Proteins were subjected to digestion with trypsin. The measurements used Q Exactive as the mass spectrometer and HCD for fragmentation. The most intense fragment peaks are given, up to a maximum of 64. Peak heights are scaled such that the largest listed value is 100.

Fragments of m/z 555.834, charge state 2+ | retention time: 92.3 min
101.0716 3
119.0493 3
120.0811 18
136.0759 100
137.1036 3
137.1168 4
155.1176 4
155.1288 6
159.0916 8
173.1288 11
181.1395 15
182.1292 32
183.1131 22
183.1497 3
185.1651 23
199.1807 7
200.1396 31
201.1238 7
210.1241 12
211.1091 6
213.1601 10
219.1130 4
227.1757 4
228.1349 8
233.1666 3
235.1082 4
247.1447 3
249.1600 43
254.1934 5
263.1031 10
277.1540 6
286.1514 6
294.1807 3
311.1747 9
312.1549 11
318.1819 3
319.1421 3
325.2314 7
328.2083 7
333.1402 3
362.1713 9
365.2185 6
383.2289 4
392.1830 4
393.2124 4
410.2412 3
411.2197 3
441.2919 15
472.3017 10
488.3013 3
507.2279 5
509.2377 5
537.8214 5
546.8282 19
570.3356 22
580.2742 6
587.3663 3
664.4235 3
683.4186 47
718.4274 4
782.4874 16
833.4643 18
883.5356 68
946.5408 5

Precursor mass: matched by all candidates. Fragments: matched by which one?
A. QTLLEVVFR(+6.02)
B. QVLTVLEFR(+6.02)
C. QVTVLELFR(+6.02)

C - QVTVLELFR(+6.02). b and y ions matched to peaks: 2 for A, 5 for B and 8 for C.

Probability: 99%
Fragment annotation:
101.07,a1
120.08,imm F
173.13,VT-CO internal
181.14,y1
183.11,VT-H2O internal
185.17,VL-CO internal
200.14,a2
201.12,VT internal
210.12,b2-H2O
211.11,b2-NH3
213.16,VL internal
228.13,b2
311.17,b3-H2O
312.15,b3-NH3
328.21,y2
410.24,b4-H2O
441.29,y3
546.83,p-H2O^2+
570.34,y4
683.42,y5
782.49,y6
883.54,y7